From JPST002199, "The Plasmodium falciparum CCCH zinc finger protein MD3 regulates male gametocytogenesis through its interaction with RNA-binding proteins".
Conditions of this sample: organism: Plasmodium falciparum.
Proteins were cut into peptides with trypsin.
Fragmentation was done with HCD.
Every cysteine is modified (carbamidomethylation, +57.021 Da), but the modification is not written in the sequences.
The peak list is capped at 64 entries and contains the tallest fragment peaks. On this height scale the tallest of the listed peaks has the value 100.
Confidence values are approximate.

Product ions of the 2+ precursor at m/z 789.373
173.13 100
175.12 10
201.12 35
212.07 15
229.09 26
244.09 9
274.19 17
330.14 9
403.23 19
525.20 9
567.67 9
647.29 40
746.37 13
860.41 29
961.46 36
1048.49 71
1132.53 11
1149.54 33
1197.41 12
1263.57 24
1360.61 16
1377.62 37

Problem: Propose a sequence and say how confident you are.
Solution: TVNNTSTNVEDEVR
Confidence: confident, 99%

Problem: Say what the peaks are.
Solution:
mz,ion
173.13,a2
1048.49,y9
647.29,y5
1377.62,y12
961.46,y8
201.12,b2
1149.54,y10
860.41,y7
229.09,int. NN
1263.57,y11
403.23,y3
274.19,y2
1360.61,y12-NH3
746.37,y6
175.12,y1
330.14,int. NNT

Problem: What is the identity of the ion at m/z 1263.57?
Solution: At m/z 1263.57: y11, corresponding to the last 11 residues (NTSTNVEDEVR), charge 1+.

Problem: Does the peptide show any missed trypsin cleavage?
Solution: None were missed.

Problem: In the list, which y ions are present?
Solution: y1, y2, y3, y5, y6, y7, y8, y9, y10, y11 and y12.

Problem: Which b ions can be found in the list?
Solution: b2.